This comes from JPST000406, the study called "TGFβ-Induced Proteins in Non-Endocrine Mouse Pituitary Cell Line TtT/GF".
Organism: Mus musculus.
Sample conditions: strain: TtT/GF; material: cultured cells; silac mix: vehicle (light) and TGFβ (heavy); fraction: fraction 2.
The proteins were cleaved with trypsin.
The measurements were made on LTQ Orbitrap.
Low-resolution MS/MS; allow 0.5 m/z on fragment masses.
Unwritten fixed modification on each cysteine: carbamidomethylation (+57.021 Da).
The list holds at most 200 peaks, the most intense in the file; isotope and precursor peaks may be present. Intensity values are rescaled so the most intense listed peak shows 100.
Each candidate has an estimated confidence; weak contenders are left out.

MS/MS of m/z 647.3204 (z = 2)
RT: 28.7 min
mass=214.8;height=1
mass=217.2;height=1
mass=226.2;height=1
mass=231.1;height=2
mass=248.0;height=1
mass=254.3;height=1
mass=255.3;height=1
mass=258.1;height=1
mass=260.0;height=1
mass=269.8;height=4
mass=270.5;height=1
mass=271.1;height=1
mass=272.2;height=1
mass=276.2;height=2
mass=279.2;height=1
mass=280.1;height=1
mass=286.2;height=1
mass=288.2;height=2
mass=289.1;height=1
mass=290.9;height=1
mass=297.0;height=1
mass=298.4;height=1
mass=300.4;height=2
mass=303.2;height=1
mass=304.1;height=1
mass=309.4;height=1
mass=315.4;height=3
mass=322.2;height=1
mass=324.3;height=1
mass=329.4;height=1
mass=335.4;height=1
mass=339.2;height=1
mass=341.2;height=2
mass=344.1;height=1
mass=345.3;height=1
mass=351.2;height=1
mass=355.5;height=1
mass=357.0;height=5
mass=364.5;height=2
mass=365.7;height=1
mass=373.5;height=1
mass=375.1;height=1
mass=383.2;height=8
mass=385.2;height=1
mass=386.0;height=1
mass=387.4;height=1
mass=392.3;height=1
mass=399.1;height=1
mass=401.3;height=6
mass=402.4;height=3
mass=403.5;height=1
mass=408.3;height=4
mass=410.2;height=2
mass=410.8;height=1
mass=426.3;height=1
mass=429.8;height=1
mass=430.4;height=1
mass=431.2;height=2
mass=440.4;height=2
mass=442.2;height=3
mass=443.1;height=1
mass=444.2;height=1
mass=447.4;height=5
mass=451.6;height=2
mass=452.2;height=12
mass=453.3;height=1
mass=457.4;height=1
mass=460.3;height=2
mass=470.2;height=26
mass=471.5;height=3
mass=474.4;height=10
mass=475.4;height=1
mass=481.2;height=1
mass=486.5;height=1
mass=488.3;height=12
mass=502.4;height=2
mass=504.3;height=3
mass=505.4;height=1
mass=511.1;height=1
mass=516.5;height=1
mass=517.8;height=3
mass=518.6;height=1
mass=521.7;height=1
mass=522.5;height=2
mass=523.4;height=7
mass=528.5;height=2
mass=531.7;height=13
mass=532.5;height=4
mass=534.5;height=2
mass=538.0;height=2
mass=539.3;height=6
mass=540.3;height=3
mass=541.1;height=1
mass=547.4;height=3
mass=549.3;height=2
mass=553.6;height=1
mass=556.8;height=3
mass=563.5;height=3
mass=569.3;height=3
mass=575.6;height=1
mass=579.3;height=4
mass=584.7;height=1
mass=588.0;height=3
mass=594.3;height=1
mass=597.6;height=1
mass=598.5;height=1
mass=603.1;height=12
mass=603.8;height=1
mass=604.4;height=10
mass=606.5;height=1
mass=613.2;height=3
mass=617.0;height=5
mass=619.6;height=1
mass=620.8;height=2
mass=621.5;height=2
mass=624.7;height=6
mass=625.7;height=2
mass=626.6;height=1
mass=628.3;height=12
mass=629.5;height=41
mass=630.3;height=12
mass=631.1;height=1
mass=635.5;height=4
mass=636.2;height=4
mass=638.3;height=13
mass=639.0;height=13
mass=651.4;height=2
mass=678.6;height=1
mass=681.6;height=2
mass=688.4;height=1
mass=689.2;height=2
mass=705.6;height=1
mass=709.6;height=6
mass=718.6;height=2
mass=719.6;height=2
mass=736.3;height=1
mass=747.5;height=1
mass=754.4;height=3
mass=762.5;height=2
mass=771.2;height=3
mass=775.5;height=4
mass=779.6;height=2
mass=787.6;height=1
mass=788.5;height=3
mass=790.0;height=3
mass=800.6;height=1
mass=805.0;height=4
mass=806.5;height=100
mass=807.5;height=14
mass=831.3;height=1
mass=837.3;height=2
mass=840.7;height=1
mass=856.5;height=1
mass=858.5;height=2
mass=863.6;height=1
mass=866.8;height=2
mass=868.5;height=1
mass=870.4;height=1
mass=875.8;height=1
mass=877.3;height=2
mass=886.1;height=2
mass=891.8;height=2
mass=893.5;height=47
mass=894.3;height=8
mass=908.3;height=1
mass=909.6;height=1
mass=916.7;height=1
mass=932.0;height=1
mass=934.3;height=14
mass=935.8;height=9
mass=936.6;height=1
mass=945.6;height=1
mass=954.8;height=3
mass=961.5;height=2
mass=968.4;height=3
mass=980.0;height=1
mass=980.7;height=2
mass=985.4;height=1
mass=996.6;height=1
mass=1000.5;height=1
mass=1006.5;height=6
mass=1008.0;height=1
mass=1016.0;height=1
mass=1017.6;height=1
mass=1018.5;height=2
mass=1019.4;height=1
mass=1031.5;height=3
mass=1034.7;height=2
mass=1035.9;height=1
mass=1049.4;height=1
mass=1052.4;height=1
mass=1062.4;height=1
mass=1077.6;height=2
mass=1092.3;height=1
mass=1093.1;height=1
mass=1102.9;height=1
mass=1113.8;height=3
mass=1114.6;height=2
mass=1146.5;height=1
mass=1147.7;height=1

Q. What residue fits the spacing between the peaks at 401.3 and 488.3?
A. Measured gap 87.0 versus residue mass 87.0: a match to serine (S).

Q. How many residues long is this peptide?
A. 12 residues in total.

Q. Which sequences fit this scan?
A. {"ESALSPGEDVQR[+6.0201]": "very high, 99%"}

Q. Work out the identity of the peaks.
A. y7 = 806.5 | y8 = 893.5 | b5-H2O = 470.2 | y7 isotope = 807.5 | p-H2O^2 = 638.3 | b5 = 488.3 | b4-H2O = 383.2 | y4 = 523.4 | b4 = 401.3 | y6 = 709.6 | y3 = 408.3 | y5-NH3 = 635.5 | y7-H2O = 788.5 | y10 = 1077.6

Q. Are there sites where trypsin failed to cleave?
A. No missed sites.

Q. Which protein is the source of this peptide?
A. Procollagen C-endopeptidase enhancer 1 (Pcolce, Q61398), residues 280 to 291.